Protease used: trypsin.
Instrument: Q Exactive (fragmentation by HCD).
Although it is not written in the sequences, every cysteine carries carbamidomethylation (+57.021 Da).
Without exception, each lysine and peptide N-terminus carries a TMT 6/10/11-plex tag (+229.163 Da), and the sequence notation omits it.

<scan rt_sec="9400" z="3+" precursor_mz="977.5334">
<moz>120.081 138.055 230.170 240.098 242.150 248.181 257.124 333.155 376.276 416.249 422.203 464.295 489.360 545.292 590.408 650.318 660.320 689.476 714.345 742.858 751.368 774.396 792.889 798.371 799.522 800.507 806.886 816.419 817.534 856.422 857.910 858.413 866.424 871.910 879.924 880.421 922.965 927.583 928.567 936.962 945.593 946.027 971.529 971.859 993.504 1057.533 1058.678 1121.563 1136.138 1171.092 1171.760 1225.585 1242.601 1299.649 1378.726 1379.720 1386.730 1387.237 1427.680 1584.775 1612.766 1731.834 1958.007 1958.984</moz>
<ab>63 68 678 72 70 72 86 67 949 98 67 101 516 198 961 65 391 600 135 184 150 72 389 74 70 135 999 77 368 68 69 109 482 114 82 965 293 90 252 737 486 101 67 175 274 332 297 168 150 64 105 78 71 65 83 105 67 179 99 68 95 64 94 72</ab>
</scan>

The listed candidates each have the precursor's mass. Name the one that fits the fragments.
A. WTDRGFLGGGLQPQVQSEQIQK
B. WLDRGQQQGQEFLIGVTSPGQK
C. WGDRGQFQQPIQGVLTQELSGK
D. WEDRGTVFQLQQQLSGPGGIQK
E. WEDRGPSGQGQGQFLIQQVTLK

Answer: E
A count of matched b and y ions gives 2 for A, 3 for B, 2 for C, 6 for D and 26 for E.

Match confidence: almost certain, 99%
Peaks accounted for: 120.081 -> F immonium; 230.170 -> cleaved tag; 242.150 -> internal-IQ; 257.124 -> internal-QQ; 333.155 -> internal-GQF; 376.276 -> y1; 416.249 -> b1; 464.295 -> y6-H2O^2+; 489.360 -> y2; 545.292 -> b2; 590.408 -> y3; 650.318 -> b10^2+; 660.320 -> b3; 689.476 -> y4; 714.345 -> b11^2+; 742.858 -> b12^2+; 798.371 -> b13-NH3^2+; 799.522 -> y5-H2O; 800.507 -> y5-NH3; 806.886 -> b13^2+; 816.419 -> b4; 817.534 -> y5; 856.422 -> b5-NH3; 871.910 -> b14-NH3^2+; 880.421 -> b14^2+; 927.583 -> y6-H2O; 928.567 -> y6-NH3; 936.962 -> b15^2+; 945.593 -> y6; 971.529 -> prec-H2O^3+; 971.859 -> prec-NH3^3+; 993.504 -> b16^2+; 1057.533 -> b7; 1058.678 -> y7; 1121.563 -> b18^2+; 1136.138 -> y19^2+; 1171.092 -> b19^2+; 1171.760 -> y8; 1225.585 -> b9-NH3; 1242.601 -> b9; 1427.680 -> b11; 1584.775 -> a13; 1612.766 -> b13